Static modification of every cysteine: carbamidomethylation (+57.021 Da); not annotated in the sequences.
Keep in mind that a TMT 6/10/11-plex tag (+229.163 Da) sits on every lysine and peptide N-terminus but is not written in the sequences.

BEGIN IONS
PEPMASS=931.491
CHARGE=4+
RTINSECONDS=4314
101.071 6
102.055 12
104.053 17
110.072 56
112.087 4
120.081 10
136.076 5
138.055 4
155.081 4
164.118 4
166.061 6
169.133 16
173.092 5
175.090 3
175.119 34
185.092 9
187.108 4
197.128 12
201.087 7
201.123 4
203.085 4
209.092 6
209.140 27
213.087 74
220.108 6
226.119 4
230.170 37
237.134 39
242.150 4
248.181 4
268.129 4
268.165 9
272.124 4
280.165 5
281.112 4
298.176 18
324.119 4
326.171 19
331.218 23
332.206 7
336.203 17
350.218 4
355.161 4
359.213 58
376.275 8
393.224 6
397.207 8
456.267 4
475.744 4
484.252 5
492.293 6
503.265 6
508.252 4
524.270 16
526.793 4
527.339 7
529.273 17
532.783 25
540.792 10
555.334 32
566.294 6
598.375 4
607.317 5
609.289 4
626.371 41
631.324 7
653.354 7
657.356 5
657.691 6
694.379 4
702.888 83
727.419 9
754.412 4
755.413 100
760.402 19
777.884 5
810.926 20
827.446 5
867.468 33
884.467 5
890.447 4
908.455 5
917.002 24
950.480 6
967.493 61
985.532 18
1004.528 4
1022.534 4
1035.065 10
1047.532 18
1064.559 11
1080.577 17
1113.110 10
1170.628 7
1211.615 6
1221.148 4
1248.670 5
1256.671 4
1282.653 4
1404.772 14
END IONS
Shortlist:
#1 EPVAEPDIMATN(+0.98)GVVHVITN(+0.98)VLQPPANRPQER (95%)
Modified residues: deamidation on N12 and deamidation on N20
Chemical formula: C159[13C]4H265N44[15N]O52S
Calculated monoisotopic mass: 3721.9300 Da
Explained intensity: 86%
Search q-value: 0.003
Source protein: Transforming growth factor-beta-induced protein ig-h3 (TGFBI, Q15582)
Organism: Homo sapiens
Observed mass: 3721.935 Da
Residues the ladder does not order: P6-D7, G13-V14, L22-Q23, P25-R28, P29-E31
Assigned peaks: 101.07 = imm. Q, 102.06 = imm. E, 104.05 = imm. M, 110.07 = imm. H, 112.09 = imm. R-NH3, 155.08 = AT-H2O internal, 169.13 = PV-CO internal, 173.09 = AT internal, 175.09 = MA-CO internal, 175.12 = y1, 185.09 = PD-CO internal, 197.13 = PV internal, 201.09 = AE internal, 203.09 = MA internal, 209.14 = VH-CO internal, 213.09 = PD internal, 226.12 = QP internal, 230.17 = whole tag, 237.13 = VH internal, 242.15 = LQ internal, 268.17 = PVA internal, 272.12 = N(+0.98)GV internal, 326.17 = PDI internal, 331.22 = a1, 336.20 = VVH internal, 350.22 = HVI internal, 355.16 = PQE internal, 359.21 = b1, 393.22 = GVVH internal, 397.21 = PVAE internal, 456.27 = b2, 475.74 = y8-NH3++, 484.25 = y8++, 524.27 = y9-NH3++, 527.34 = a3, 529.27 = y4, 532.78 = y9++, 555.33 = b3, 598.38 = a4, 609.29 = PVAEPD internal, 626.37 = b4, 653.35 = y11++, 657.36 = y17+++, 657.69 = y17+++ 13C, 694.38 = y12-NH3++, 702.89 = y12++, 727.42 = a5, 755.41 = b5, 760.40 = y13++, 810.93 = y14++, 867.47 = y15++, 917.00 = y16++, 950.48 = y8-NH3, 967.49 = b7, 985.53 = y17++, 1035.07 = y18++, 1047.53 = y9-NH3, 1064.56 = y9, 1080.58 = b8, 1113.11 = y20++, 1170.63 = y21++, 1211.62 = b9, 1221.15 = y22++, 1256.67 = y23++, 1282.65 = b10, 1404.77 = y12

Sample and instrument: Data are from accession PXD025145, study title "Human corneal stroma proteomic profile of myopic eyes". This sample is of Homo sapiens origin. Recorded for this sample: run type: fraction series; material: corneal stroma tissue (surgical lenticule); clinical group: myopia; tmt channels: low myopia (3 pools) and high myopia (3 pools); fraction: fraction 5. Proteins were cut into peptides with trypsin. Precursors were fragmented using HCD; instrument: Q Exactive.